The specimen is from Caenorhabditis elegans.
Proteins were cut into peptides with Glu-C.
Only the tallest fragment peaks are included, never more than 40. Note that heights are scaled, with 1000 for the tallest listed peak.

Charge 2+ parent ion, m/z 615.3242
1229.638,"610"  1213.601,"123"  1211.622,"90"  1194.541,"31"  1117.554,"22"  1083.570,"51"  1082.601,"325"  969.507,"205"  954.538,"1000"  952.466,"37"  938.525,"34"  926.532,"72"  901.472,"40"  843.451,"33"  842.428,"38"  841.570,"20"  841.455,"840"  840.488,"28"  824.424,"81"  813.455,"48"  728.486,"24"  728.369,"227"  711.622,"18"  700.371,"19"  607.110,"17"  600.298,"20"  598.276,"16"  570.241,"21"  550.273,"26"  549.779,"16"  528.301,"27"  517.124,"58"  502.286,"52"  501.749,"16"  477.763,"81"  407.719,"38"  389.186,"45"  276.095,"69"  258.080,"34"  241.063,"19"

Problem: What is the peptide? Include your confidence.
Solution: ISQRDQLIQE [high]

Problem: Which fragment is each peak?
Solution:
502.29 → y4
549.78 → y9-H2O++
550.27 → y9-NH3++
700.37 → a6
728.37 → b6
813.46 → a7
824.42 → b7-NH3
841.46 → b7
901.47 → y7
954.54 → b8
1082.60 → b9

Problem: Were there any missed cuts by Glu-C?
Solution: Zero.

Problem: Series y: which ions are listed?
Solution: y4 and y7.

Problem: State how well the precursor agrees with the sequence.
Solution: The m/z should be 615.3279 in theory, so the error is -5.9 ppm.

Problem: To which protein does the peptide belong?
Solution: Leucine-rich repeat flightless-interacting protein 2 (flap-1, Q8MQ17), residues 168 to 177.